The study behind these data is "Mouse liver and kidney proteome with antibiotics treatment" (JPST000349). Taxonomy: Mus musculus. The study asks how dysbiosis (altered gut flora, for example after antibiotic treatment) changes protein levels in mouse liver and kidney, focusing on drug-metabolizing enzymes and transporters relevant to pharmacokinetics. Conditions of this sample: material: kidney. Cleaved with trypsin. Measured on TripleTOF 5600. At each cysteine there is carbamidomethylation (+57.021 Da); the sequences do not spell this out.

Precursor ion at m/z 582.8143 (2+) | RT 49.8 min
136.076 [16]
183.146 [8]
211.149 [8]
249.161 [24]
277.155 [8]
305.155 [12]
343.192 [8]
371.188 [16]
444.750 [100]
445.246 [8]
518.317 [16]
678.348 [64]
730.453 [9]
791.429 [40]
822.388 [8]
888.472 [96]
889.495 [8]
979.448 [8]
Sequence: YIPICPVFR 99%
Modified residues: only the fixed ones; Formula: C56H85N13O12S; Share of listed intensity explained: 82%; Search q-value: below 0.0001; Protein match: Solute carrier family 23 member 1 (Slc23a1, Q9Z2J0); Protein positions: 568-576; Order not shown by the fragments: Y1-I2, P6-R9
Peak assignments:
| m/z | ion |
|---|---|
| 518.317 | y4 |
| 678.348 | y5 |
| 791.429 | y6 |
| 888.472 | y7 |
| 444.750 | y7²⁺ |
| 277.155 | b2 |
| 305.155 | y2-NH3 |
| 249.161 | a2 |
| 136.076 | imm. Y |